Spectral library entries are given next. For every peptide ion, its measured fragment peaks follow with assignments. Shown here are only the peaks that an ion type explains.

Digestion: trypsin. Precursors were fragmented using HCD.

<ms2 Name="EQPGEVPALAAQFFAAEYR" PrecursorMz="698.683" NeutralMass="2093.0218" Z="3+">
<MZ>1454.738 1286.648 1191.598 1173.566 1102.529 1031.492 1014.467 992.503 921.466 903.435 808.383 756.366 640.293 622.283 609.298 552.313 551.281 541.224 538.261 523.214 507.747 507.246 467.225 383.192 353.217 338.182 284.124 282.181 258.108 241.082 240.098 230.113 200.103 175.119 169.097</MZ>
<intensity>40.8 8.5 5.4 28.7 39.6 55.8 17.6 13.1 13.9 100.0 35.2 95.2 24.2 12.3 56.6 10.7 16.4 5.3 32.4 10.9 5.6 5.4 12.7 38.7 10.4 30.2 40.7 10.0 30.6 6.9 29.0 6.6 10.5 13.0 9.9</intensity>
<assignment>"y13" "y11" "b12" "y10" "y9" "y8" "y8-NH3" "b10" "b9" "y7" "b8" "y6" "b6" "b6-H2O" "y5" "internal-PALAAQ" "internal-PGEVPA" "b5" "y4" "b5-H2O" "y8-H2O++ iso1" "y8-H2O++" "y3" "internal-PGEV" "internal-PALA" "y2" "internal-PGE" "internal-PAL" "b2" "b2-NH3" "b2-H2O" "a2" "internal-AQ" "y1" "internal-PA"</assignment>
</ms2>
Chance of being right: 0.99